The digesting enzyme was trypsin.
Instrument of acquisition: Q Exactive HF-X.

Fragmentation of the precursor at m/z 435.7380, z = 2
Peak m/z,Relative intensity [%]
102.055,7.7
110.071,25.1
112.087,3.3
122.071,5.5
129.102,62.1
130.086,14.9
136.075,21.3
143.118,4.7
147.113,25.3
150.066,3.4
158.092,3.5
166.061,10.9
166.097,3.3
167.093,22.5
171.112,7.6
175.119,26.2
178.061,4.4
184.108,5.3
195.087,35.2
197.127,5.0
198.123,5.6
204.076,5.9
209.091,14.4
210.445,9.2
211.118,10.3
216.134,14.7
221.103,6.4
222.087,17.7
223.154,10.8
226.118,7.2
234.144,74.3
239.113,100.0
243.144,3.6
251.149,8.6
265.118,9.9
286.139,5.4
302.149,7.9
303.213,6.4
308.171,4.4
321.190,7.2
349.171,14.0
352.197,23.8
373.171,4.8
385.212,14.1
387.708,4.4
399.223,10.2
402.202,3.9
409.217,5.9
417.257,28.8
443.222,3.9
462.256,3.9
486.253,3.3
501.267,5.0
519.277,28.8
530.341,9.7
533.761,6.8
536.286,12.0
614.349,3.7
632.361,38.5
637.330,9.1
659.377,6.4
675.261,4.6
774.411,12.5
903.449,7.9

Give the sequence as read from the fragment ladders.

At charge 2+, a precursor m/z of 435.7380 gives a neutral mass of 869.461 Da.

y series (read from the C-terminus; start 19.018, water plus a proton):
y1 147.113: +128.095 = K
y2 234.144: +87.031 = S
y3 349.171: +115.027 = D
y4 462.256: +113.085 = L/I
y5 519.277: +57.021 = G
y6 632.361: +113.084 = L/I
Interval from the last y ion to the full peptide (MH+): 238.11 = a gap that could be H + T

b series read N-terminus first; origin at a proton (1.007):
b2 239.113: +238.106 = a gap that could be H + T
b3 352.197: +113.084 = L/I
b4 409.217: +57.020 = G
b6 637.330: +228.113 = a gap that could be D + L/I, or E + V, or M + P
Remaining mass between the last b ion and MH+ - H2O: 215.13 = a gap that could be K + S

The steps fix <238.106>LGLDSK, where a mass stands for residues that they leave open. L stands for leucine or isoleucine, which have the same mass.

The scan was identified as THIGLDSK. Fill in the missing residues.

238.106: TH, 238.107 by calculation
Total: 869.461 Da calculated, 869.461 Da from the precursor.

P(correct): 99%
Interpreted peaks: 110.07 (H immonium), 129.10 (y1-H2O), 130.09 (y1-NH3), 143.12 (IG-CO internal), 147.11 (y1), 171.11 (IG internal), 211.12 (a2), 216.13 (y2-H2O), 221.10 (b2-H2O), 223.15 (HI-CO internal), 234.14 (y2), 239.11 (b2), 251.15 (HI internal), 286.14 (GLD internal), 308.17 (y6-NH3^2+), 349.17 (y3), 352.20 (b3), 373.17 (GLDS internal), 385.21 (y7^2+), 399.22 (IGLD internal), 409.22 (b4), 462.26 (y4), 501.27 (y5-H2O), 519.28 (y5), 614.35 (y6-H2O), 632.36 (y6), 637.33 (b6)